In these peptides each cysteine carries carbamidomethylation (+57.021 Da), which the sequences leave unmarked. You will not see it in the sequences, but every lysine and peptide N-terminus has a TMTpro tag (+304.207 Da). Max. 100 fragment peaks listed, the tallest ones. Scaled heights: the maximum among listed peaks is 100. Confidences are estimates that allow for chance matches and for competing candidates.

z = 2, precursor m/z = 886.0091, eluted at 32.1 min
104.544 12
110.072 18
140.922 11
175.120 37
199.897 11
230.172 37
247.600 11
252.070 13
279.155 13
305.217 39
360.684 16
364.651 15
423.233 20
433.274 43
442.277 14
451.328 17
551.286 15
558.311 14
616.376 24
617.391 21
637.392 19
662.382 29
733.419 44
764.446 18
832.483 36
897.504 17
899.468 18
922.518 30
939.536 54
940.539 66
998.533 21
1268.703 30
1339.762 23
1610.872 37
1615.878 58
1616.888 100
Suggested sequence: QAGTAVPPEVQTLR
Est. probability: 90%
Other possibilities: none close
Mods: only the fixed ones | Elemental formula: C71[13C]7H132N20[15N]2O24 | Mass error: +4.3 ppm | Bond coverage: 6 of 13 | Source protein: Coiled-coil domain-containing protein 22 (Ccdc22, Q9JIG7) | Position in protein: 14-27 | Protein's organism: Mus musculus | Precursor neutral mass: 1770.004 Da | Order not fixed by the main ion series: A2-T4, P7-E9, V10-L13
Fragment assignments: 939.536 -> y8, 733.419 -> b5, 433.274 -> b1, 305.217 -> whole tag, 175.120 -> y1, 832.483 -> b6, 662.382 -> b4, 616.376 -> y5, 551.286 -> internal-PPEVQ

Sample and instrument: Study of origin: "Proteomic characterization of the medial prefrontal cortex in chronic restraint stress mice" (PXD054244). The sample was sourced from Mus musculus. Cleavage enzyme: trypsin. Instrument: Orbitrap Fusion Lumos.